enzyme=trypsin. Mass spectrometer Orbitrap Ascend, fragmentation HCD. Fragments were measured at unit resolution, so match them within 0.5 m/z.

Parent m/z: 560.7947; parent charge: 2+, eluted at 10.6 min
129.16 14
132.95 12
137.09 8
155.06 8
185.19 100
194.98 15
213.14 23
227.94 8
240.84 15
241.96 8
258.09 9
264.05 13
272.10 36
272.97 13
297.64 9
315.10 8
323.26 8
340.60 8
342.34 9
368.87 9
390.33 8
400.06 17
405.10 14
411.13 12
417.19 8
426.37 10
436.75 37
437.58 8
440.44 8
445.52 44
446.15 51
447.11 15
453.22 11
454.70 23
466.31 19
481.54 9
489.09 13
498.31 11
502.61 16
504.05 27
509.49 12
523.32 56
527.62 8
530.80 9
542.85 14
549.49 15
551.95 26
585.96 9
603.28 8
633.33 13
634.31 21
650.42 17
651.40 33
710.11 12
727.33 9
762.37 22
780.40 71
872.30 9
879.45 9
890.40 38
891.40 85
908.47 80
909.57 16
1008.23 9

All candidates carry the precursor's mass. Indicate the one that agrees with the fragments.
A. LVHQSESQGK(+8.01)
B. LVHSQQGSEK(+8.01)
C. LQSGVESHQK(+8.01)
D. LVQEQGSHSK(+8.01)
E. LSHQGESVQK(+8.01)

The answer is LVQEQGSHSK(+8.01), option D. b and y ions matched in the spectrum: 7 for A, 7 for B, 5 for C, 13 for D and 4 for E.

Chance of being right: 99%
Fragment annotation:
| m/z | ion |
|---|---|
| 185.19 | a2 |
| 891.40 | y8-17 |
| 908.47 | y8 |
| 780.40 | y7 |
| 523.32 | y5 |
| 651.40 | y6 |
| 551.95 | p-18^2 |
| 213.14 | b2 |
| 762.37 | y7-18 |
| 634.31 | y6-17 |
| 466.31 | y4 |
| 909.57 | y8+i |
| 633.33 | y6-18 |
| 453.22 | b4-17 |
| 879.45 | b8 |
| 155.06 | y1 |
| 137.09 | y1-18 |
| 323.26 | b3-18 |
| 440.44 | b8^2 |